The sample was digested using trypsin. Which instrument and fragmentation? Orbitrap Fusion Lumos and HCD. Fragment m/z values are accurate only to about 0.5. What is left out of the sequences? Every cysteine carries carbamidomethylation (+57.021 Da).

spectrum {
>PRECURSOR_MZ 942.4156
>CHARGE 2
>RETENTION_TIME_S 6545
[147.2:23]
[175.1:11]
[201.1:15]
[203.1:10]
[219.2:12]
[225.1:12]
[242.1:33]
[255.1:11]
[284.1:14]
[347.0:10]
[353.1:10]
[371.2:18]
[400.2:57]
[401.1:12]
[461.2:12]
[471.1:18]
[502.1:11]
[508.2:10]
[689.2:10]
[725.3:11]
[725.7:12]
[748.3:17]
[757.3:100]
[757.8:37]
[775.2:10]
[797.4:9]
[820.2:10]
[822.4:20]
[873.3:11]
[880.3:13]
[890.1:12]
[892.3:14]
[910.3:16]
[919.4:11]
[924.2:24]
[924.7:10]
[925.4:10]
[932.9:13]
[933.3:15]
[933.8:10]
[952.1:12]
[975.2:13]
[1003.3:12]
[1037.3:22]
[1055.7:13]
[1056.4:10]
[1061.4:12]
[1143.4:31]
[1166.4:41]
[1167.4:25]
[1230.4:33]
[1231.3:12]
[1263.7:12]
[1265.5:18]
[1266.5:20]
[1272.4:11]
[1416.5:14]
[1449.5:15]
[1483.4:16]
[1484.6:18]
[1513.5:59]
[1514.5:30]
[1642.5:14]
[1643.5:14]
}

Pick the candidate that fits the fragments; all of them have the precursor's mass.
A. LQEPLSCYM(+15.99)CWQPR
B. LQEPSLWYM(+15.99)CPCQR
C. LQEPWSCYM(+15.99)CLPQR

Answer: C

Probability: 99%
Assignments:
mz,ion
757.3,y11++
1513.5,y11
400.2,y3
242.1,b2
1230.4,y9
1143.4,y8
1514.5,y11 M+1
371.2,b3
1484.6,b11
933.3,parent-H2O++
1643.5,y12 M+1
1416.5,y10
1642.5,y12
401.1,y3 M+1
225.1,b2-NH3
1231.3,y9 M+1
175.1,y1
873.3,a7
353.1,b3-H2O
820.2,y6